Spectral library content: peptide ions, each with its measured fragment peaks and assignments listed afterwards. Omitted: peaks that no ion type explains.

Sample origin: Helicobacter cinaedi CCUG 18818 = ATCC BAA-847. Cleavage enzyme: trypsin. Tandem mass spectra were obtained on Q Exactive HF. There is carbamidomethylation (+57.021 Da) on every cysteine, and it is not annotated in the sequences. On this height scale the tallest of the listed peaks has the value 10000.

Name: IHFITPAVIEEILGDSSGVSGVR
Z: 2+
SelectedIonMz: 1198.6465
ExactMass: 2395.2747
mass: [110.072, 175.119, 223.155, 251.150, 268.165, 285.134, 362.207, 380.208, 398.218, 418.241, 483.309, 499.266, 511.303, 584.354, 594.339, 612.350, 748.395, 780.436, 863.418, 879.511, 920.444, 1033.528, 1146.613, 1250.676, 1275.657, 1404.696, 1517.782, 1616.852, 1687.885, 1784.947, 1885.998, 1999.077, 2146.140, 2147.156]
height: [892, 314, 933, 7905, 257, 950, 497, 735, 10000, 307, 585, 682, 1696, 465, 2041, 1542, 2808, 265, 309, 509, 1351, 1043, 659, 260, 658, 919, 1410, 385, 319, 4561, 1259, 524, 329, 472]
assignment: ["imm H", "y1", "a2", "b2", "internal-PAV", "internal-HF", "internal-FIT", "b3-H2O", "b3", "y4", "a4", "internal-HFIT", "b4", "a5", "b5-H2O", "b5", "y8", "b7", "y9", "b8", "y10", "y11", "y12", "b11", "y13", "y14", "y15", "y16", "y17", "y18", "y19", "y20", "y21", "y21 iso1"]
Match probability: 99%

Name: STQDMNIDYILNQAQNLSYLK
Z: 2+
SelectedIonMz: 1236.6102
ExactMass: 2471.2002
mass: [101.071, 147.113, 171.076, 228.134, 244.093, 260.197, 299.134, 345.140, 361.117, 414.161, 423.258, 432.172, 474.201, 489.176, 510.292, 545.197, 563.210, 623.377, 660.224, 737.418, 773.311, 790.337, 936.517, 1047.547, 1064.573, 1068.433, 1178.615, 1274.675, 1291.700, 1404.786, 1567.844, 1682.872]
height: [2078, 2097, 1787, 1520, 4661, 2749, 1578, 1918, 1819, 2167, 2722, 6748, 1818, 1484, 6885, 1578, 2129, 2510, 2800, 4573, 1907, 3403, 6001, 1703, 2942, 1743, 8203, 1370, 10000, 4517, 2952, 4832]
assignment: ["imm Q", "y1", "b2-H2O", "internal-NI", "internal-QD", "y2", "b3-H2O", "internal-TQD", "internal-DMN", "b4-H2O", "y3", "b4", "internal-DMNI", "internal-QDMN", "y4", "b5-H2O", "b5", "y5", "b6-NH3", "y6", "b7-NH3", "b7", "y8", "y9-NH3", "y9", "b9", "y10", "y11-NH3", "y11", "y12", "y13", "y14"]
Match probability: 99%